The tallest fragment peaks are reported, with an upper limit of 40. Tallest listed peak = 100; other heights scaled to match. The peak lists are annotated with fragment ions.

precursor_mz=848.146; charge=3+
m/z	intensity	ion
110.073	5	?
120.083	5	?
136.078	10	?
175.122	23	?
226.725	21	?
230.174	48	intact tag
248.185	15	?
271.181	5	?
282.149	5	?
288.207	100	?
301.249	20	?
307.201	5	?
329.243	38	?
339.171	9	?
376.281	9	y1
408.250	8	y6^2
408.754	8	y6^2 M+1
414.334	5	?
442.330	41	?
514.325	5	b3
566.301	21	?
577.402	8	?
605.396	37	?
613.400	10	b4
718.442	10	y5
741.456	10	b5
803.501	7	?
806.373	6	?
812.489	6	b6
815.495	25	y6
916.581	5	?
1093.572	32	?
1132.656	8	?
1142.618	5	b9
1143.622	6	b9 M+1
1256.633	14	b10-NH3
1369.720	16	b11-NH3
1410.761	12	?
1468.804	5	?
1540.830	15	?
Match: (+229.16)-ANVVQAQSDMLEIVPPGTSK(+229.16) (90%)
Modifications: a TMT 6/10/11-plex tag on the N-terminus and a TMT 6/10/11-plex tag on K20 | Calculated monoisotopic mass: 2541.3878 Da | Measured neutral mass: 2541.416 Da | Residues whose order the peaks leave open: A1-V3, Q7-D9, M10-V14, P16-S19

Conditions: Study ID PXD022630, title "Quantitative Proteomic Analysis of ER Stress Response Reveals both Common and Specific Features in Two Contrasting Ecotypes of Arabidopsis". The material is from Arabidopsis thaliana. The sample was digested using trypsin. Precursors were fragmented using HCD; instrument: Q Exactive.